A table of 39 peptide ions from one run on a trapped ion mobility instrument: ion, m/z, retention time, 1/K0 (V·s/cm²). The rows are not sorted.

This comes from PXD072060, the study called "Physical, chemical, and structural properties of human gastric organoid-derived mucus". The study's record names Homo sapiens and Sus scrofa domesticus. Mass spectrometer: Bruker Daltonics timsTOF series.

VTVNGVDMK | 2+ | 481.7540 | 19.3 min | 0.778
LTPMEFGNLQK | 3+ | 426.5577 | 36.1 min | 0.699
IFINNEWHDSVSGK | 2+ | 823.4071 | 32.8 min | 1.036
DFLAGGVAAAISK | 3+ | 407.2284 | 42.1 min | 0.735
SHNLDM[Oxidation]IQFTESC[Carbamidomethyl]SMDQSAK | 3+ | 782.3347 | 32.7 min | 0.871
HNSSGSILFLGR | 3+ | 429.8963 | 34.6 min | 0.733
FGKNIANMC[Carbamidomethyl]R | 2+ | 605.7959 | 19.5 min | 0.874
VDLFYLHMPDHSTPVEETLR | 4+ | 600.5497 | 56.3 min | 0.837
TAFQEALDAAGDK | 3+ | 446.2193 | 33.2 min | 0.715
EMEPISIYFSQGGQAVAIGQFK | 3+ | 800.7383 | 60.4 min | 0.993
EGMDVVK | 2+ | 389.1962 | 12.3 min | 0.711
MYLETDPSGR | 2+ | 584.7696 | 20.6 min | 0.862
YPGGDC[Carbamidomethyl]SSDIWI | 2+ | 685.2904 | 43.3 min | 0.924
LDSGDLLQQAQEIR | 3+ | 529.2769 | 41.5 min | 0.768
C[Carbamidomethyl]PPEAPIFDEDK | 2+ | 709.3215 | 29.7 min | 0.919
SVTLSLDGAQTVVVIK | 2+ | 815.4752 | 49.3 min | 1.020
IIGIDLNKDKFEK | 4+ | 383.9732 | 34.9 min | 0.697
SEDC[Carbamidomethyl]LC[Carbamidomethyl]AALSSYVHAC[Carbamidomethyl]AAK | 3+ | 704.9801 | 47.9 min | 0.930
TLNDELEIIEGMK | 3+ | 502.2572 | 51.3 min | 0.751
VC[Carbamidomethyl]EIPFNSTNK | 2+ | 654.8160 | 25.1 min | 0.881
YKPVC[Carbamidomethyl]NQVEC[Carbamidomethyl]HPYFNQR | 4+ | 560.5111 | 26.4 min | 0.795
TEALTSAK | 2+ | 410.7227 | 5.6 min | 0.756
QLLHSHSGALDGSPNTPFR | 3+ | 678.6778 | 29.1 min | 0.822
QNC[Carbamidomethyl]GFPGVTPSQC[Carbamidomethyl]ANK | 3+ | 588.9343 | 24.0 min | 0.756
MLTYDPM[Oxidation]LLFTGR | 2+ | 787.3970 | 53.2 min | 0.983
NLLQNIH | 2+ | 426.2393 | 25.4 min | 0.768
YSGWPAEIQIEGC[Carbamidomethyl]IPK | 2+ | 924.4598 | 50.8 min | 1.061
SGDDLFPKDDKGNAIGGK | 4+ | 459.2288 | 24.5 min | 0.762
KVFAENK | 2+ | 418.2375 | 3.5 min | 0.756
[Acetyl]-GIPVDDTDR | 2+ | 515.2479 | 19.0 min | 0.819
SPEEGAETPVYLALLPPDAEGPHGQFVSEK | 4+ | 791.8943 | 57.7 min | 0.981
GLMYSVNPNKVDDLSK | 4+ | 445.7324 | 35.0 min | 0.749
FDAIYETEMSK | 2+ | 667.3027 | 30.5 min | 0.901
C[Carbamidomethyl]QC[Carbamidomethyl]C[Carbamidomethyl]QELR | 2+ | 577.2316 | 7.7 min | 0.873
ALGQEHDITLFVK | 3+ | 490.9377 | 38.8 min | 0.767
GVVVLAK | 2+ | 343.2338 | 16.6 min | 0.695
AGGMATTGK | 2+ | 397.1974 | 2.3 min | 0.700
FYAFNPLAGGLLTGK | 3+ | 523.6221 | 61.0 min | 0.825
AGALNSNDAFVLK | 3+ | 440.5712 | 34.0 min | 0.709